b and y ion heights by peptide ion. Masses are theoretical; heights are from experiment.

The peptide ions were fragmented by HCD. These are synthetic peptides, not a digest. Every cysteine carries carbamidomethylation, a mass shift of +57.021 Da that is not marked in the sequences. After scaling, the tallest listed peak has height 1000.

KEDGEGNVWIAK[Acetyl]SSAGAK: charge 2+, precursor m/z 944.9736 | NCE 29
{147.113, 100} [y1+] {258.145, 70} [b2+]
{275.171, 330} [y3+] {346.208, 250} [y4+]
{373.172, 300} [b3+] {433.241, 280} [y5+]
{520.273, 690} [y6+] {559.236, 190} [b5+]
{690.378, 470} [y7+] {730.300, 190} [b7+]
{761.415, 1000} [y8+] {829.369, 460} [b8+]
{874.499, 620} [y9+] {1015.448, 270} [b9+]
{1060.579, 1000} [y10+] {1128.532, 400} [b10+]
{1159.647, 180} [y11+] {1199.569, 210} [b11+]
{1273.690, 90} [y12+] {1330.711, 300} [y13+]
{1369.675, 240} [b12+] {1516.775, 270} [y15+]

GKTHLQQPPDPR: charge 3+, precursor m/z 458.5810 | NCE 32
{175.119, 110} [y1+] {186.124, 20} [b2+]
{269.161, 20} [b5++] {272.172, 1000} [y2+]
{291.156, 30} [y5++] {333.190, 40} [b6++]
{397.219, 40} [b7++] {424.230, 50} [b4+]
{445.746, 20} [b8++] {484.251, 30} [y4+]
{537.314, 40} [b5+] {581.304, 110} [y5+]
{665.373, 50} [b6+] {793.432, 70} [b7+]

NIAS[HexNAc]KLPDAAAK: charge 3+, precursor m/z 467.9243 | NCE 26
{147.113, 180} [y1+] {218.150, 170} [y2+]
{228.134, 1000} [b2+] {286.656, 60} [y6++]
{289.187, 60} [y3+] {299.171, 380} [b3+]
{360.224, 400} [y4+] {407.245, 70} [y8++]
{475.251, 30} [y5+] {572.304, 980} [y6+]
{587.819, 80} [y10++] {592.812, 40} [b10++]
{685.388, 570} [y7+] {813.483, 210} [y8+]

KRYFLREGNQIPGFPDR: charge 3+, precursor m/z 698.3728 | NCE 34
{175.119, 1000} [y1+] {285.203, 91} [b2+]
{344.674, 91} [y6++] {387.199, 91} [y3+]
{432.764, 45} [b6++] {582.817, 227} [b9++]
{591.289, 91} [y5+] {646.847, 182} [b10++]
{688.341, 864} [y6+] {693.350, 136} [y12++]
{703.389, 136} [b11++] {780.426, 182} [b13++]
{801.425, 91} [y7+] {823.426, 45} [y14++]
{853.960, 136} [b14++] {904.958, 273} [y15++]
{960.000, 318} [b16++] {1100.548, 45} [y10+]

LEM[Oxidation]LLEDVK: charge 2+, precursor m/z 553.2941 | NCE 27
{147.113, 160} [y1+] {243.134, 500} [b2+]
{246.181, 420} [y2+] {361.208, 130} [y3+]
{390.169, 300} [b3+] {432.231, 250} [y7++]
{490.251, 260} [y4+] {496.752, 150} [y8++]
{503.253, 130} [b4+] {603.335, 390} [y5+]
{616.337, 60} [b5+] {716.419, 480} [y6+]
{745.380, 30} [b6+] {860.407, 60} [b7+]
{863.454, 1000} [y7+] {959.475, 20} [b8+]
{992.497, 260} [y8+]